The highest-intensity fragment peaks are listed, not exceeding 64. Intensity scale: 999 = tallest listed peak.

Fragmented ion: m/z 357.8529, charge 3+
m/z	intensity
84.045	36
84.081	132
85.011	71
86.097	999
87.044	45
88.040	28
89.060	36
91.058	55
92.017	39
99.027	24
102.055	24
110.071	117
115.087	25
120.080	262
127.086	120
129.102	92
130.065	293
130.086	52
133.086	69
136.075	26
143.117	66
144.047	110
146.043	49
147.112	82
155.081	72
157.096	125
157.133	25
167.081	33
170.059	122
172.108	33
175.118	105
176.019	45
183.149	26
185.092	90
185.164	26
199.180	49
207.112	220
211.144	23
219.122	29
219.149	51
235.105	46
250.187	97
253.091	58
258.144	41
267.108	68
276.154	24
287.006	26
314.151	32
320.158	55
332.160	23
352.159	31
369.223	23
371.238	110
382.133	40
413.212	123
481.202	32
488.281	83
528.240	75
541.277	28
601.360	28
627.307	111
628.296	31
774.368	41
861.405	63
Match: LPSFVDHEK
Conf.: 0.99
Calculated mass: 1070.5397 Da
Explained intensity: 61%
Cleavages seen: 8 of 8
Order not shown by the fragments: none
Marked peaks:
84.045	36	immonium E-H2O
84.081	132	immonium K-NH3
85.011	71	unknown
86.097	999	immonium L/I
87.044	45	unknown
88.040	28	immonium D
89.060	36	unknown
91.058	55	unknown
92.017	39	unknown
99.027	24	unknown
102.055	24	immonium E
110.071	117	immonium H
115.087	25	unknown
120.080	262	immonium F
127.086	120	unknown
129.102	92	y1-H2O
130.065	293	unknown
130.086	52	y1-NH3
133.086	69	unknown
136.075	26	unknown
143.117	66	unknown
144.047	110	unknown
146.043	49	unknown
147.112	82	y1
155.081	72	unknown
157.096	125	internal-PS-CO
157.133	25	unknown
167.081	33	internal-PS-H2O
170.059	122	unknown
172.108	33	unknown
175.118	105	unknown
176.019	45	unknown
183.149	26	a2
185.092	90	internal-PS
185.164	26	unknown
199.180	49	unknown
207.112	220	y3^2
211.144	23	b2
219.122	29	unknown
219.149	51	unknown
235.105	46	internal-SF
250.187	97	unknown
253.091	58	internal-DH
258.144	41	y2-H2O
267.108	68	internal-HE
276.154	24	y2
287.006	26	unknown
314.151	32	internal-PSF-H2O
320.158	55	y8^3
332.160	23	internal-PSF
352.159	31	internal-VDH
369.223	23	unknown
371.238	110	unknown
382.133	40	internal-DHE
413.212	123	y3
481.202	32	internal-VDHE
488.281	83	unknown
528.240	75	y4
541.277	28	unknown
601.360	28	unknown
627.307	111	y5
628.296	31	unknown
774.368	41	y6
861.405	63	y7

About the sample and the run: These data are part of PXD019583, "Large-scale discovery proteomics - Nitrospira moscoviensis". The sample was obtained from Nitrospira moscoviensis. Sample details: run type: fraction series; strain: M-1; genome: NZ_CP011801.1; material: cells; medium: NOB mineral salts medium with nitrite; setting: membrane bioreactor, steady state; extract: soluble protein fraction, high pH reversed-phase fractionated; fraction: high pH fraction 3. Peptides were generated by digestion with trypsin. The instrument used was Q Exactive.